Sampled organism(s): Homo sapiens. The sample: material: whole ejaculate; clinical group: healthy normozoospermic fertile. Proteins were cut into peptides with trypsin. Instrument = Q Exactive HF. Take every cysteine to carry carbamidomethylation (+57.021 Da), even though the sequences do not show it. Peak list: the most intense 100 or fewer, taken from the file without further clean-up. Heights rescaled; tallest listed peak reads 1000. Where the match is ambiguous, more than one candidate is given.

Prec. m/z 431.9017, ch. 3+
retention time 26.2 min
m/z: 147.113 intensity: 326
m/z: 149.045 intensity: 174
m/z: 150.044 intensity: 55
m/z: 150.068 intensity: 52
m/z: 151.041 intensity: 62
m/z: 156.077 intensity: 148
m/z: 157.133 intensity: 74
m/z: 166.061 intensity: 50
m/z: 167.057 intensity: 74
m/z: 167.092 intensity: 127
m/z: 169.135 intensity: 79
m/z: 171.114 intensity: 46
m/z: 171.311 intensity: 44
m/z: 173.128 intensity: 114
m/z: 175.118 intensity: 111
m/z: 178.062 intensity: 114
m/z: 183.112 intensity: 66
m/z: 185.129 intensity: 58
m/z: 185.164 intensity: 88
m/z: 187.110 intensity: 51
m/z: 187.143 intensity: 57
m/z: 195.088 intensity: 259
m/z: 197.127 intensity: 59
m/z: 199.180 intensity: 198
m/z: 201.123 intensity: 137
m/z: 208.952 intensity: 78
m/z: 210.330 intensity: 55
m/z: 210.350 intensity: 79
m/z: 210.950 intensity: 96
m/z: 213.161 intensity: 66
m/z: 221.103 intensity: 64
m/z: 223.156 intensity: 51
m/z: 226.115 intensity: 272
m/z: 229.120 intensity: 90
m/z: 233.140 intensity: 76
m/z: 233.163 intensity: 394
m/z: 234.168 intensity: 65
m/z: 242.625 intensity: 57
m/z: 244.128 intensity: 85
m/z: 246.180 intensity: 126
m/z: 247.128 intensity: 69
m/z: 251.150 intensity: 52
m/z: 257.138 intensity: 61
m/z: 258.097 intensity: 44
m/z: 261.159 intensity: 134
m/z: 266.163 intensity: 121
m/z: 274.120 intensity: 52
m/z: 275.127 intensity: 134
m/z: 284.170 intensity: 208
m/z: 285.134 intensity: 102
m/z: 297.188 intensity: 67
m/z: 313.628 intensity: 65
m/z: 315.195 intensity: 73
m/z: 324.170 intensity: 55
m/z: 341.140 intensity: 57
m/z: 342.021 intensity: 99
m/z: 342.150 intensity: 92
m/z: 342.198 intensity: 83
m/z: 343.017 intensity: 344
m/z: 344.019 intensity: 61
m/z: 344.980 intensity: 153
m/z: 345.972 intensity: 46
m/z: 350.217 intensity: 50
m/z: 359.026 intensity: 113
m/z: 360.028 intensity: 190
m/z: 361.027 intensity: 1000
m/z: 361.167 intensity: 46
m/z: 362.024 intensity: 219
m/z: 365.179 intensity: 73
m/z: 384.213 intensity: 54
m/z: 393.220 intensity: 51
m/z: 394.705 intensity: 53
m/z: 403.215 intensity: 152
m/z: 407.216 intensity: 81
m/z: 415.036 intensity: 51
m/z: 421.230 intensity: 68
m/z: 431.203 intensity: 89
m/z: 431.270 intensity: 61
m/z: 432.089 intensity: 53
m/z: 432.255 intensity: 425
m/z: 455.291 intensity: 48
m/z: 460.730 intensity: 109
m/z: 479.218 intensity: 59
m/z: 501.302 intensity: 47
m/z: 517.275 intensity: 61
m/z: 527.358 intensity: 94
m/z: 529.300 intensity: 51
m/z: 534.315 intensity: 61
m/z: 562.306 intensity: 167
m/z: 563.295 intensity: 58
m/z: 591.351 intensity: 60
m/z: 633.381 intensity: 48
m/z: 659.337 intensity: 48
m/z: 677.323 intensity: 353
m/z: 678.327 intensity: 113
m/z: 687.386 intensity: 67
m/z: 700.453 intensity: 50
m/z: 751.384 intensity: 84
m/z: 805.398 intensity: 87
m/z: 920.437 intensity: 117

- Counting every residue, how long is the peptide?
  11 residues in total.

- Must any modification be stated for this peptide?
  Yep: deamidation on N6.

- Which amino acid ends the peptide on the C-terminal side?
  K, that is, lysine.

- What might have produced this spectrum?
  FLIDKN[Deamidated]GCVVK
Estimated confidence: near certain, 98%
Other contenders: n/a

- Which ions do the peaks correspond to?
  * 147.11 = y1
* 246.18 = y2
* 173.13 = y3(2+)
* 562.31 = y5
* 677.32 = y6
* 403.22 = y7(2+)
* 920.44 = y8
* 460.73 = y8(2+)
* 517.28 = y9(2+)
* 261.16 = b2
* 394.71 = y7-NH3(2+)
* 233.16 = a2
* 234.17 = a2+i
* 678.33 = y6+i

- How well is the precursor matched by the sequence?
  m/z calculated: 431.9006. Resulting error: +2.6 ppm.

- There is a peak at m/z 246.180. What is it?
  For m/z 246.180, the assignment is y2: the last 2 residues (VK), charge 1+.

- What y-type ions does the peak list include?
  y1, y2, y3, y5, y6, y7, y8 and y9.